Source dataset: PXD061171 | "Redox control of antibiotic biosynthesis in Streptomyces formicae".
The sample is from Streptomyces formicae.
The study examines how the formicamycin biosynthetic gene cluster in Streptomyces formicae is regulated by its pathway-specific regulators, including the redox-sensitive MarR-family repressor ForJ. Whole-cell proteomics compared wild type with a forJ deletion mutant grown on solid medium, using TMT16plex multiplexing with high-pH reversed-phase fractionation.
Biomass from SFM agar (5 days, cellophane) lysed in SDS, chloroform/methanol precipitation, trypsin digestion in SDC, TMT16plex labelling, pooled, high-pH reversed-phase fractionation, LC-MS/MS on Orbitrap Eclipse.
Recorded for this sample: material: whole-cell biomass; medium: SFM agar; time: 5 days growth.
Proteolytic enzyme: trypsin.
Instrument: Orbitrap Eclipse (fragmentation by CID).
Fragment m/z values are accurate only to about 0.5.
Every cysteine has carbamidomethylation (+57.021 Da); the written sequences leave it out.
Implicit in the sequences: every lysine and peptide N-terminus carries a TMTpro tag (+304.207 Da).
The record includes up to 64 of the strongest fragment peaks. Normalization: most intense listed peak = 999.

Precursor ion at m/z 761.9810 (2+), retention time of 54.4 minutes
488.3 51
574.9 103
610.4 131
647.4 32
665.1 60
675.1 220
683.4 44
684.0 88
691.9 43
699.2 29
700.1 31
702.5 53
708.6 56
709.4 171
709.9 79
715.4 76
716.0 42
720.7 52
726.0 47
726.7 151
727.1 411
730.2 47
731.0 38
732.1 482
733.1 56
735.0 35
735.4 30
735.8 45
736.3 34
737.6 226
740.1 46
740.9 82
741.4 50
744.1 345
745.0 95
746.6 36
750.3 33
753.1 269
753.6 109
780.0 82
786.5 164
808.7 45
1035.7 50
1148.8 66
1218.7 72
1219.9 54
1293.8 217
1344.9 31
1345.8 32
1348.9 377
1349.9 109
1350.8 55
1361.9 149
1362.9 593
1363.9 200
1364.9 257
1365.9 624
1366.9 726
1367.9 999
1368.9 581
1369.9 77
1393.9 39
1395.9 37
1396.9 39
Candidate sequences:
1. KAGGILAER: firm, 99%
Modifications: only the fixed ones; Elemental formula: C55[13C]14H121N15[15N]4O18; Monoisotopic mass: 1521.9488 Da; Explained intensity: 21%; Cleavages seen: 6 of 8; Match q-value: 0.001; Source protein: biotin--[biotin carboxyl-carrier protein] ligase (KY5_5063, A0A291QEE3); Observed mass: 1521.947 Da; Residues whose order the peaks leave open: G3-I5
Fragment assignments:
* 488.3 = y4
* 715.4 = y7
* 786.5 = y8
* 737.6 = b1
* 808.7 = b2
* 1035.7 = b5
* 1148.8 = b6
* 574.9 = b6^2
* 610.4 = b7^2
* 1348.9 = b8
* 675.1 = b8^2
* 709.4 = a1
* 753.1 = parent-H2O^2
* 1349.9 = b8 isotope